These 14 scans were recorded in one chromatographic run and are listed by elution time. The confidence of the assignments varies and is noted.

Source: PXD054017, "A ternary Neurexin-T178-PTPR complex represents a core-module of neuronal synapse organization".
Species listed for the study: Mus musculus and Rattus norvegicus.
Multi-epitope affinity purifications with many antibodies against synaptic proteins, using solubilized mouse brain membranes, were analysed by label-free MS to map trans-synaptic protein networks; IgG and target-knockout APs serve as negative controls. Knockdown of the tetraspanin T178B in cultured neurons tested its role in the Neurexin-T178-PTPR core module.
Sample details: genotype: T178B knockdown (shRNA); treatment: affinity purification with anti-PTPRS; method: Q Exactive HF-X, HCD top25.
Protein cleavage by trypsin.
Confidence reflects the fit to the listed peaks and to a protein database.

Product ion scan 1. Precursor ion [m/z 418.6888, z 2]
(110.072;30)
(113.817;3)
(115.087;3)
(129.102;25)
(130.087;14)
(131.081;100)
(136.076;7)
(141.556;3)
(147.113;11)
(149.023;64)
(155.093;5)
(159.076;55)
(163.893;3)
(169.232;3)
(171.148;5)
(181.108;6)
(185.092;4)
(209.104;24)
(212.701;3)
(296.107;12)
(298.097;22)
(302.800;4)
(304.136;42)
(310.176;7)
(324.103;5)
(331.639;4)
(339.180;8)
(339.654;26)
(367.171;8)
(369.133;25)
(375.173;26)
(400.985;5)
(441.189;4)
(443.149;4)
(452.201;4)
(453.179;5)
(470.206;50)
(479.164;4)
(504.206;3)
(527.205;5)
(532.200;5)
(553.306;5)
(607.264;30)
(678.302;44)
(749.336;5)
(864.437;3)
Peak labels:
mz,ion
131.081,a2
159.076,b2
470.206,y3
678.302,y5
304.136,y4++
607.264,y4
110.072,imm(H)
339.654,y5++
375.173,y6++
369.133,AHC(cam) internal
129.102,y1-H2O
209.104,AH internal
298.097,HC(cam) internal
130.087,y1-NH3
296.107,C(cam)Y-CO internal
147.113,y1
339.180,a4
367.171,b4
136.076,imm(Y)
310.176,y2
181.108,AH-CO internal
324.103,C(cam)Y internal
453.179,y3-NH3
532.200,AHC(cam)Y internal
749.336,y6
527.205,b5
Proposed sequence: SAAHC(cam)YK
Assignment confidence: confident
Precursor error: -1.9 ppm

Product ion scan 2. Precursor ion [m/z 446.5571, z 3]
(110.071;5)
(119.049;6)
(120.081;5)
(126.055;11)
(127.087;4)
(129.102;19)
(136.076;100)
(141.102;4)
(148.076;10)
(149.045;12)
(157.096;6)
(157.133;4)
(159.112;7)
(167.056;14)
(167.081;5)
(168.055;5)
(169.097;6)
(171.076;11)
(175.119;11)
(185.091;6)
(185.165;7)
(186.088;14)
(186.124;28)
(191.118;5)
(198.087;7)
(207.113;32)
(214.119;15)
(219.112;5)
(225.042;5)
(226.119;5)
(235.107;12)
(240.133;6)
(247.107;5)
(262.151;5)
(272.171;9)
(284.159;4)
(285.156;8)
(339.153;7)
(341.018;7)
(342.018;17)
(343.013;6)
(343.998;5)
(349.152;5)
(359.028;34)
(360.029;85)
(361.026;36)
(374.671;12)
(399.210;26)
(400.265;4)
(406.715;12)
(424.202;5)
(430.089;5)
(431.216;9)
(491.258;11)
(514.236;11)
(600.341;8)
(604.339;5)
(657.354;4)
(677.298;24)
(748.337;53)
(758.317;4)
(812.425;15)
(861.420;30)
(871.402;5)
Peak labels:
mz,ion
136.076,imm(Y)
748.337,y6
399.210,y3
677.298,y5
374.671,y6++
514.236,y4
175.119,y1
339.153,y5++
262.151,y2
424.202,y7++
110.071,imm(H)
Proposed sequence: YVN(deam)IVAYDHSR
Assignment confidence: likely
Lower-ranked matches: YVNIVAYDHSR as its M+1 isotope - unlikely
The extra dalton could be deamidation or an isotope peak.

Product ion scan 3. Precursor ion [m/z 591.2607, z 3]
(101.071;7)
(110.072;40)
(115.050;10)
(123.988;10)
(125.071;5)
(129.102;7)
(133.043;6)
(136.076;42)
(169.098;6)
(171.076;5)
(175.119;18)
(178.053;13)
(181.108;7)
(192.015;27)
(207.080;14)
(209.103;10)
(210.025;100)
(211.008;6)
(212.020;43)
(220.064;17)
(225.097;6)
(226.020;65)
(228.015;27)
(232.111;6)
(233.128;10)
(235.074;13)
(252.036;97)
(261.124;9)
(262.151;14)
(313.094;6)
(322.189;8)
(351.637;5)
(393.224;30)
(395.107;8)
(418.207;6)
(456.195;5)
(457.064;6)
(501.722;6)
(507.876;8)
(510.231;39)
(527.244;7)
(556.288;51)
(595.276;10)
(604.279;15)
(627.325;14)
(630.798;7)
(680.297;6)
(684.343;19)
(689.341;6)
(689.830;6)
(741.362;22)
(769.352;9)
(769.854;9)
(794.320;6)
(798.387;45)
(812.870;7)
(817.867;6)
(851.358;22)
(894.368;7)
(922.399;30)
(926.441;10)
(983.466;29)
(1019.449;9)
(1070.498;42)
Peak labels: none
Proposed sequence: none found

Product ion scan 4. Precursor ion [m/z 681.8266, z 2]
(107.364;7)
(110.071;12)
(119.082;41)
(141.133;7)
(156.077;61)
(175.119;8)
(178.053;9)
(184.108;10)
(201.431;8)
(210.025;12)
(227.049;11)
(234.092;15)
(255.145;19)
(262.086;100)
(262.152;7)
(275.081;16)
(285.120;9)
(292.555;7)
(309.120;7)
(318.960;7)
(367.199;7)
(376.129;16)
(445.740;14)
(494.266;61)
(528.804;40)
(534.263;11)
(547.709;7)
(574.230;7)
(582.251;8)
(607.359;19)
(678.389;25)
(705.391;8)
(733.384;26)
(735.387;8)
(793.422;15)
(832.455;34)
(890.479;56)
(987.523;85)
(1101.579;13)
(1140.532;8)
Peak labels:
mz,ion
262.086,b2
987.523,y10
494.266,y10++
156.077,y1
890.479,y9
678.389,y7
255.145,y2
607.359,y6
275.081,C(cam)N internal
376.129,b3
793.422,y8
234.092,a2
445.740,y9++
1101.579,y11
110.071,imm(H)
Proposed sequence: TC(cam)NPPDAGPVVVH
Assignment confidence: confident
Precursor error: -0.8 ppm

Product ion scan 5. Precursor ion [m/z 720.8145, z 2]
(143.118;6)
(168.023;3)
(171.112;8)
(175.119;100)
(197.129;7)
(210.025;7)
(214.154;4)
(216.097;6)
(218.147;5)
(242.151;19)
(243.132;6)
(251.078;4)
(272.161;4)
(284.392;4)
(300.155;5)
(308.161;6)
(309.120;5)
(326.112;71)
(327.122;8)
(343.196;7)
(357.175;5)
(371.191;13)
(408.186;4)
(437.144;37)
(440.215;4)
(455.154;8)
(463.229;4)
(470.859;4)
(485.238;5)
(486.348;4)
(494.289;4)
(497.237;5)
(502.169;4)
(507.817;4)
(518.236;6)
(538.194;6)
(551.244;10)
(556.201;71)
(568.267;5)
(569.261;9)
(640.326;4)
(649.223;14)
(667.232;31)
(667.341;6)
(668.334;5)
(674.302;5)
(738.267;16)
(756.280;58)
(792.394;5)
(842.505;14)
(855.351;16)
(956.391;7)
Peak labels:
mz,ion
175.119,y1
556.201,y4
326.112,y2
756.280,y6
437.144,y3-H2O
667.232,y5-H2O
242.151,b3
855.351,y7
738.267,y6-H2O
371.191,b4
569.261,b6-NH3
455.154,y3
171.112,GL internal
343.196,a4
956.391,y8
243.132,LE internal
216.097,NT internal
667.341,b7-H2O
143.118,GL-CO internal
538.194,y4-H2O
568.267,b6-H2O
357.175,LEN internal
485.238,b5
300.155,GLE internal
272.161,TVA internal
214.154,a3
Proposed sequence: AGLENTVAETEC(triox)R
Assignment confidence: probable
Precursor error: -3.7 ppm

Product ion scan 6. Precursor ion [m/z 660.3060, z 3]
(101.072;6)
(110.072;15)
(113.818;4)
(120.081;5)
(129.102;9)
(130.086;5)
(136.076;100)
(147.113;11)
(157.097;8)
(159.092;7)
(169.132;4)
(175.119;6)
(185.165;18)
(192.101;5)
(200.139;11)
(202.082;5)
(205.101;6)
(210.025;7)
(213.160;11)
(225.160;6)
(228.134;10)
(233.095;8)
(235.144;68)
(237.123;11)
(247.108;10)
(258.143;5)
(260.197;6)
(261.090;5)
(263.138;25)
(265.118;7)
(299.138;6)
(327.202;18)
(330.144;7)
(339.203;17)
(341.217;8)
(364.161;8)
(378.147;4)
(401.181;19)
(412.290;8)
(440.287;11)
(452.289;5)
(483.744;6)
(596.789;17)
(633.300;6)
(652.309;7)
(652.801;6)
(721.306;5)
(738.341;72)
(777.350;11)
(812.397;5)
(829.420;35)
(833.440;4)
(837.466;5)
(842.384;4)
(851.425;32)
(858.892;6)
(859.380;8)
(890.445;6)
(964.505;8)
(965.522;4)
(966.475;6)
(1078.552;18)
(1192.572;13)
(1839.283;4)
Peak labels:
mz,ion
136.076,imm(Y)
235.144,a2
829.420,y7
263.138,b2
596.789,y10++
110.072,imm(H)
1192.572,y10
147.113,y1
237.123,YT-CO internal
777.350,y13++
247.108,YT-H2O internal
129.102,y1-H2O
233.095,TM internal
364.161,PEH internal
157.097,VG internal
159.092,imm(W)
652.309,y11-H2O++
265.118,YT internal
483.744,y8++
966.475,y8
205.101,TM-CO internal
858.892,y14++
652.801,y11-NH3++
633.300,y5
101.072,imm(Q)
261.090,ME internal
258.143,y2-NH3
130.086,y1-NH3
812.397,y7-NH3
Proposed sequence: VYYTMEPEHPVGN(deam)WQK
Assignment confidence: possible
Lower-ranked matches: VYYTMEPEHPVGNWQ(deam)K - possible
These differ only in where the modification sits.

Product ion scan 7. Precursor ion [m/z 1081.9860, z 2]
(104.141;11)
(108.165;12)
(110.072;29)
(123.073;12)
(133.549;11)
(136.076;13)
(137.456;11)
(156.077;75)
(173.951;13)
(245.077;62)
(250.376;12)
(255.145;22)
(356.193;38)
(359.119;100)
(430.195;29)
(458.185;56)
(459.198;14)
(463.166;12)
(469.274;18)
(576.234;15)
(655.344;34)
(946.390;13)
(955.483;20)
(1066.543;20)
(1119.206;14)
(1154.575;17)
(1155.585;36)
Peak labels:
mz,ion
359.119,b3
156.077,y1
245.077,b2
458.185,b4
356.193,y3
655.344,y6
110.072,imm(H)
430.195,a4
255.145,y2
955.483,y9
469.274,y4
1154.575,y11
459.198,C(cam)VAQ internal
136.076,imm(Y)
Proposed sequence: DENVYEC(cam)VAQNSVGEITVH
Assignment confidence: confident
Precursor error: -0.5 ppm

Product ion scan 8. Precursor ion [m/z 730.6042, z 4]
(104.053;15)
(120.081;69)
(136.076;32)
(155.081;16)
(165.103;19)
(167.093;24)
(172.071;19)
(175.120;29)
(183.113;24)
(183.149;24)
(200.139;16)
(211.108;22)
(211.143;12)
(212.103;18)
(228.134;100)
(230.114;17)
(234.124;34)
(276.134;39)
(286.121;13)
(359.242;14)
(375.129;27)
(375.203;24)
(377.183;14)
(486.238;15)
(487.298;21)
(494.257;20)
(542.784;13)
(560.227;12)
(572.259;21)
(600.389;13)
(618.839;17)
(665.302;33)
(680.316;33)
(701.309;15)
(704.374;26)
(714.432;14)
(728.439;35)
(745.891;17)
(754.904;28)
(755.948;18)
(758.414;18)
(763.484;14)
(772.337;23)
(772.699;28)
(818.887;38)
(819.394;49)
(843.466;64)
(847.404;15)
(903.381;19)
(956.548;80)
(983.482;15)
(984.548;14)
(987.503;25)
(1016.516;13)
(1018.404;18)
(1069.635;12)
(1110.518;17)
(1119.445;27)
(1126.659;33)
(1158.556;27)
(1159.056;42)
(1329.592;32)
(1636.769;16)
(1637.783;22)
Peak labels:
mz,ion
228.134,b2
120.081,imm(F)
819.394,y14++ isotope
1159.056,y20++ isotope
818.887,y14++
680.316,PGMLSH(cam) internal
665.302,y11++
1329.592,y11
175.120,y1
772.699,y20+++
1119.445,y9
1158.556,y20++
375.203,b3
772.337,y6
211.108,b2-NH3
1637.783,y14 isotope
572.259,y4
903.381,y7
1018.404,y8
200.139,a2
1636.769,y14
701.309,y5
486.238,b4-NH3
104.053,imm(M)
377.183,FQT internal
286.121,PGM internal
560.227,y9++
Proposed sequence: INFQTPGMLSH(cam)PPIPITDMAEHMER
Assignment confidence: possible
Lower-ranked matches: INFQTPGM(cam)LSHPPIPITDMAEHMER - unlikely
These differ only in where the modification sits.

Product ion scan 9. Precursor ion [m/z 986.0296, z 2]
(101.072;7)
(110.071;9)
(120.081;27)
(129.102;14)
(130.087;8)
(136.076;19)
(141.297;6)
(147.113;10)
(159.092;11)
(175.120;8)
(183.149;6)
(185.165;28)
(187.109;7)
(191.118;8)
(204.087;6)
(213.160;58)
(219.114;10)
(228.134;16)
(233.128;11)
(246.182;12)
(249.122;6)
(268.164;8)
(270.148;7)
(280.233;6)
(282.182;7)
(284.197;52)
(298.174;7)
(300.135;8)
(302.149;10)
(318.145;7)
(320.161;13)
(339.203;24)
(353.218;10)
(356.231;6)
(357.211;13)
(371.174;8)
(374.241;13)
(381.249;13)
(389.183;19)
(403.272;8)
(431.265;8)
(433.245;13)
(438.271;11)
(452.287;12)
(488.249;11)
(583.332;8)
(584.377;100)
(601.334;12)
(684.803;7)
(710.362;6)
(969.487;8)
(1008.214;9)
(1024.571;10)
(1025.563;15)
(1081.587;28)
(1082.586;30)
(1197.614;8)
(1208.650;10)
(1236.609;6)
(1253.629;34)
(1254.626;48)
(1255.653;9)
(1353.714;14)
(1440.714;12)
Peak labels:
mz,ion
584.377,y5
213.160,b2
284.197,b3
1254.626,b13-H2O
1253.629,y12
1082.586,y10 isotope
1081.587,y10
185.165,a2
120.081,imm(F)
339.203,PIQ internal
228.134,QV internal
129.102,y1-H2O
433.245,LAFT internal
357.211,y3-NH3
374.241,y3
320.161,AFT internal
246.182,y2
601.334,b6-H2O
438.271,PIQV internal
302.149,AFT-H2O internal
219.114,AF internal
147.113,y1
1024.571,y9
191.118,AF-CO internal
268.164,GPL internal
403.272,a4
431.265,b4
130.087,y1-NH3
101.072,imm(Q)
187.109,SV internal
249.122,FT internal
1236.609,y12-NH3
356.231,y3-H2O
Proposed sequence: VLAFTSVGDGPLS(fo)DPIQVK
Assignment confidence: probable
Precursor error: +4.4 ppm

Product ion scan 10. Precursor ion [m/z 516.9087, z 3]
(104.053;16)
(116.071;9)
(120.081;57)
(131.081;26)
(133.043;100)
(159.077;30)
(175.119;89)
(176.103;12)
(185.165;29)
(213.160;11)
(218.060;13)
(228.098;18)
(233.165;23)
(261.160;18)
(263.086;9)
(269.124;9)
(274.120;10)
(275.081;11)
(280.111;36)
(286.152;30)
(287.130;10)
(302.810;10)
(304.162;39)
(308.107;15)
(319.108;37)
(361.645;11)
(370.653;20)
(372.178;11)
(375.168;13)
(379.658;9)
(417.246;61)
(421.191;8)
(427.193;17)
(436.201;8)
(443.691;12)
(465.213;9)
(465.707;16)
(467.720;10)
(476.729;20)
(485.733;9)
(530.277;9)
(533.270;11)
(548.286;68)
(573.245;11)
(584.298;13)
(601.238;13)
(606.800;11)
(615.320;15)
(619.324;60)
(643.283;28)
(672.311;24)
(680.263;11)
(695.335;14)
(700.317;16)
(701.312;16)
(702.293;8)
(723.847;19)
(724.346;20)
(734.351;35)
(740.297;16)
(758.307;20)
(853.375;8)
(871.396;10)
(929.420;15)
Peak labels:
mz,ion
133.043,imm(C(cam))
175.119,y1
548.286,y4
417.246,y3
619.324,y5
120.081,imm(F)
304.162,y2
319.108,b3
280.111,C(cam)F-CO internal
159.077,b2
286.152,y2-H2O
185.165,IV-CO internal
131.081,a2
233.165,FI-CO internal
370.653,y6-H2O++
476.729,y8-H2O++
758.307,y6
261.160,FI internal
427.193,y7-H2O++
104.053,imm(M)
740.297,y6-H2O
308.107,C(cam)F internal
218.060,GC(cam) internal
213.160,IV internal
533.270,y9-H2O++
606.800,y10-H2O++
871.396,y7
485.733,y8++
379.658,y6++
530.277,y4-H2O
421.191,C(cam)FI internal
436.201,y7++
853.375,y7-H2O
Proposed sequence: TGC(cam)FIVIDAMLER and an aluminium ion in place of three protons (+23.958 Da), position not fixed by the fragments
Assignment confidence: probable

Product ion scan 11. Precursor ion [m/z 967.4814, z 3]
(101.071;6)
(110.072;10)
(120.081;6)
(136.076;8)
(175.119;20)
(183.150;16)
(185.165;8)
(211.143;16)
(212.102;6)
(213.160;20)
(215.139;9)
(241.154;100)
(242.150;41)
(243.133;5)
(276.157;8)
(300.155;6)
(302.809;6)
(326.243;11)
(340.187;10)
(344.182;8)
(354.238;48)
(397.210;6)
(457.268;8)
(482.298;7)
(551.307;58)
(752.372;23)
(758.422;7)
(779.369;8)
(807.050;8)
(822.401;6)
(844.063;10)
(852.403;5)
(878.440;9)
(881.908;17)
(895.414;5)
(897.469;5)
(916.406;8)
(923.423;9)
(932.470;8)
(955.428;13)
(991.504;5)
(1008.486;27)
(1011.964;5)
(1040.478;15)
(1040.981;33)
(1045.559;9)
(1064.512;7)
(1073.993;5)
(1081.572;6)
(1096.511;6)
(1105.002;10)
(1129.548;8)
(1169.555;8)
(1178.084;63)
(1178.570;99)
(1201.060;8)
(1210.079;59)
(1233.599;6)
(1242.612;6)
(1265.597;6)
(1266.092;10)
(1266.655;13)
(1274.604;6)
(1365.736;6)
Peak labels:
mz,ion
241.154,b2
1210.079,y21++
551.307,y4
354.238,b3
242.150,LQ internal
1040.981,y18++ isotope
1008.486,y18-CH4SO++
752.372,y12++
213.160,a2
175.119,y1
881.908,y15++
183.150,PL-CO internal
211.143,PL internal
1040.478,y18++
955.428,y16++
326.243,a3
1105.002,y19++
1266.092,y22-NH3++ isotope
340.187,PLE internal
215.139,LE-CO internal
923.423,y16-CH4SO++
136.076,imm(Y)
276.157,y4++
1201.060,y21-H2O++
482.298,b4
397.210,PLEG internal
1096.511,y9-NH3
300.155,LEG internal
101.071,imm(Q)
1265.597,y22-NH3++
1011.964,y17++
243.133,LE internal
Proposed sequence: (fo)-VILQPLEGIM(ox)GSDYINANYVDGYRR
Assignment confidence: unlikely

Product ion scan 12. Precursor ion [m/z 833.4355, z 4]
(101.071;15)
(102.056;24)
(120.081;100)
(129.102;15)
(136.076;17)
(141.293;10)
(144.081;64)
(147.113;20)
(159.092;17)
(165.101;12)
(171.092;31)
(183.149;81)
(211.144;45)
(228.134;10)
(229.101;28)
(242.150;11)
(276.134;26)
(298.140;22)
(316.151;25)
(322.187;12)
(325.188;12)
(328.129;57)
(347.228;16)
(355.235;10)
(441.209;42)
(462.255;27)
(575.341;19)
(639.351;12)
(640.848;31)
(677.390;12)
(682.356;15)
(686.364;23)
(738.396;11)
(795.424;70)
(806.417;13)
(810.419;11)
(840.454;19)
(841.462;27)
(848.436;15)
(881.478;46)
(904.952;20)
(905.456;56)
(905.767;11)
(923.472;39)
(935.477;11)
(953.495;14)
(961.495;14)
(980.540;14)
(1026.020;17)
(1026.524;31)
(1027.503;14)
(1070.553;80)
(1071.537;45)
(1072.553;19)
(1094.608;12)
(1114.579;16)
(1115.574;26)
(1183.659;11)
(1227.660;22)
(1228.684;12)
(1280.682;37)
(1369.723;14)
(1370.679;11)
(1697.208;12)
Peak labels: none
Proposed sequence: no reliable match

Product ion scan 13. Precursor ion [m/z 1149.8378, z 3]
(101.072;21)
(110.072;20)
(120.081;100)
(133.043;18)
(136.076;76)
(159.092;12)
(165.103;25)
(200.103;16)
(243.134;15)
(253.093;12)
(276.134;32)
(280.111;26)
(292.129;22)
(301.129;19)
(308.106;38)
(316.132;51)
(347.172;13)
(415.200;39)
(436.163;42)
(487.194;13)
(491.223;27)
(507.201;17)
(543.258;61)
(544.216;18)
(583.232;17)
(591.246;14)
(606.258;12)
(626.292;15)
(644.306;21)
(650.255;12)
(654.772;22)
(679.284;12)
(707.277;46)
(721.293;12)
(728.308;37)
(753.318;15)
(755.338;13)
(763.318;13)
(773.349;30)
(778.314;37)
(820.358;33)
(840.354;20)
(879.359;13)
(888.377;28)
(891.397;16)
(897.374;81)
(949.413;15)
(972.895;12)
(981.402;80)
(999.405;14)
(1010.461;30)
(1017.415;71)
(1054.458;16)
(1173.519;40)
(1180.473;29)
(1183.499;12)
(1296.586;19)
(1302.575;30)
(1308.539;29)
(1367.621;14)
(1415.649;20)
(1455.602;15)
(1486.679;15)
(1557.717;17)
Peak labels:
mz,ion
120.081,imm(F)
897.374,y8
136.076,imm(Y)
1017.415,b9
543.258,b5
316.132,b3
436.163,QFC(cam) internal
1173.519,y10
415.200,b4
308.106,FC(cam) internal
276.134,QF internal
773.349,b7
1010.461,y9
1302.575,y11
1308.539,b11
1180.473,b10
888.377,b8
491.223,y4
280.111,FC(cam)-CO internal
292.129,YQ internal
101.072,imm(Q)
644.306,b6
840.354,y7
1415.649,y12
110.072,imm(H)
301.129,HY internal
133.043,imm(C(cam))
1557.717,y14
507.201,C(cam)FQA internal
583.232,QFC(cam)F internal
200.103,QA internal
1455.602,b12
243.134,LE internal
626.292,b6-H2O
753.318,y6
1486.679,y13
999.405,b9-H2O
879.359,y8-H2O
487.194,SFDH internal
755.338,b7-H2O
347.172,FQA internal
606.258,y5
253.093,DH internal
Proposed sequence: PAM(ox)VQTEDEYQFC(cam)FQAALEYLGSFDHYAT
Assignment confidence: probable
Lower-ranked matches: P(ox)AMVQTEDEYQFC(cam)FQAALEYLGSFDHYAT - unlikely
These differ only in where the modification sits.
Precursor error: +4.9 ppm

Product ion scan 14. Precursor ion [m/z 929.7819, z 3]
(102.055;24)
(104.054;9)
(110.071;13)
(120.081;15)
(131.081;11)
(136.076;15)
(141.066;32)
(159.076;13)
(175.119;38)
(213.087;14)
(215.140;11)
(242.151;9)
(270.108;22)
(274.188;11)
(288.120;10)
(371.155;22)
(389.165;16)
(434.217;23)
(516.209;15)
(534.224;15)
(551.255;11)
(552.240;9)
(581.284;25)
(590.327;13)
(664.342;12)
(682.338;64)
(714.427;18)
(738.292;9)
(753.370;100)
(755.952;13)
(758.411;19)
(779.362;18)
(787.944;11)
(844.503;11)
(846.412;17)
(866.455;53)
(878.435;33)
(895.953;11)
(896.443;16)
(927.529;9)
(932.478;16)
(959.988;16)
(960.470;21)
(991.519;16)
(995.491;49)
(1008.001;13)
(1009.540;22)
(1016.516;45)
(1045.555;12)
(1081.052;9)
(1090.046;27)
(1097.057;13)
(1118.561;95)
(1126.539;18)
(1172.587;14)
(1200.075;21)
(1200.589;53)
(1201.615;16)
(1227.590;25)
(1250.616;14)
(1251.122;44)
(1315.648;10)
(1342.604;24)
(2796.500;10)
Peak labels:
mz,ion
753.370,y6
1118.561,y19++
682.338,y5
866.455,y7
995.491,y8
1016.516,y17++
175.119,y1
141.066,b2-H2O
1090.046,y18++
581.284,y4
1227.590,y10
102.055,imm(E)
434.217,y3
270.108,b3-H2O
371.155,b4-H2O
1200.075,y20++
1126.539,y9
846.412,y14++
959.988,y16++
389.165,b4
534.224,b5-H2O
136.076,imm(Y)
120.081,imm(F)
1250.616,y21++
1008.001,y17-NH3++
159.076,b2
895.953,y15++
274.188,y2
131.081,a2
215.140,TL internal
288.120,b3
242.151,IQ internal
552.240,b5
1081.052,y18-H2O++
104.054,imm(M)
Proposed sequence: GTETYGFIQVTLLDTMELATFC(cam)VR and a sodium ion in place of a proton (+21.982 Da), position not fixed by the fragments
Assignment confidence: probable